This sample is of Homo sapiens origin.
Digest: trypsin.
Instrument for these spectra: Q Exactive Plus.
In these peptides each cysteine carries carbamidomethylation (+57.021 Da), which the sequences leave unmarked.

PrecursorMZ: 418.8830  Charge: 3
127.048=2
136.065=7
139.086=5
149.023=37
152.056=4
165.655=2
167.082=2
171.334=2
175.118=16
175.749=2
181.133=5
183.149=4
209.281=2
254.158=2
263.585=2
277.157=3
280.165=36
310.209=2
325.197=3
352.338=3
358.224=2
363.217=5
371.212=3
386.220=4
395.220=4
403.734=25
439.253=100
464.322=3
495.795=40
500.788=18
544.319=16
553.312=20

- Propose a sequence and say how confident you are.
  - S[Phospho]PLAPRPPPSR: 0.99

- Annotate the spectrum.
  439.253 [y8 2+], 495.795 [y9 2+], 280.165 [b3-H3PO4], 403.734 [y7 2+], 553.312 [y5], 544.319 [y10 2+], 175.118 [y1], 363.217 [y10 3+], 386.220 [precursor-H3PO4 3+], 395.220 [y7-NH3 2+], 325.197 [int APR], 277.157 [y5 2+], 167.082 [b2-H3PO4], 254.158 [int PR]